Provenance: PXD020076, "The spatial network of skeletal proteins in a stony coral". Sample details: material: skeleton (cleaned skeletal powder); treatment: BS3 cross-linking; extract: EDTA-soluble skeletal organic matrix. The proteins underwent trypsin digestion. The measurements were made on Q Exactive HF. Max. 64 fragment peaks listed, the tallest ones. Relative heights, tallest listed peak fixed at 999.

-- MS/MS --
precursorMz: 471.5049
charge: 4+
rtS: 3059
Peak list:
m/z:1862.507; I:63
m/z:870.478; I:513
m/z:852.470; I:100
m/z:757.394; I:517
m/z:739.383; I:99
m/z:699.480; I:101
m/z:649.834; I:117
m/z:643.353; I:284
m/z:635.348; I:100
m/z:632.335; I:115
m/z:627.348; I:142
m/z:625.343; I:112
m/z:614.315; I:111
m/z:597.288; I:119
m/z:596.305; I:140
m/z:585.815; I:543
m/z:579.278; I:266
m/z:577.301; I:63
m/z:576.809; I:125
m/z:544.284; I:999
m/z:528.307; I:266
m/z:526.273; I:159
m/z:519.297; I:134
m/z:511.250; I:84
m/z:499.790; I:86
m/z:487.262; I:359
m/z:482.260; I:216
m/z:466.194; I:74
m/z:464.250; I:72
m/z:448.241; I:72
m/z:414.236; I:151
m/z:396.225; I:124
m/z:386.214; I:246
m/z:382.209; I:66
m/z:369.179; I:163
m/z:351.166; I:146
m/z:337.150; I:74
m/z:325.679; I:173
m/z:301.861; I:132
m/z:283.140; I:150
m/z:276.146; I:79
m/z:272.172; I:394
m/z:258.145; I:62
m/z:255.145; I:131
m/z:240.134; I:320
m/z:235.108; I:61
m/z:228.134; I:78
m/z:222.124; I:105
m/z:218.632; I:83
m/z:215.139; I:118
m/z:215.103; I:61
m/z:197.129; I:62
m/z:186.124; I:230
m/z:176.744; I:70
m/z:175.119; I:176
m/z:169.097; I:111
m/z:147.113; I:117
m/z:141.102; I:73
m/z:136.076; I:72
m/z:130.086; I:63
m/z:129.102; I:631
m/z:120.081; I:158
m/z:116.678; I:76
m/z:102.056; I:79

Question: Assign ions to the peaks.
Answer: 175.119 = y1 | 272.172 = y2 | 386.214 = y3 | 487.262 = y4 | 544.284 = y5 | 643.353 = y6 | 757.394 = y7 | 870.478 = y8 | 499.790 = y9^2 | 585.815 = y11^2 | 635.348 = y12^2 | 258.145 = b2 | 614.315 = b5 | 255.145 = y2-NH3 | 526.273 = y5-H2O | 625.343 = y6-H2O | 739.383 = y7-H2O | 852.470 = y8-H2O | 576.809 = y11-H2O^2 | 577.301 = y11-NH3^2 | 240.134 = b2-H2O | 369.179 = b3-H2O | 482.260 = b4-H2O | 596.305 = b5-H2O | 597.288 = b5-NH3 | 102.056 = a1 | 228.134 = int. LN | 414.236 = int. GDKL

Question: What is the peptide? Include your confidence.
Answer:
1) EKELNVGDKLNVGTNPR, probability 99%

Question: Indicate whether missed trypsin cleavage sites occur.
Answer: The number of missed sites is 2: after K2 and K9.

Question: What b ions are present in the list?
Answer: b2 and b5.

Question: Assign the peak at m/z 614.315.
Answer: That's b5 at m/z 614.315, in other words the first 5 residues (EKELN), charge 1+.

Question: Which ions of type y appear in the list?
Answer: y1, y2, y3, y4, y5, y6, y7, y8, y9, y11 and y12.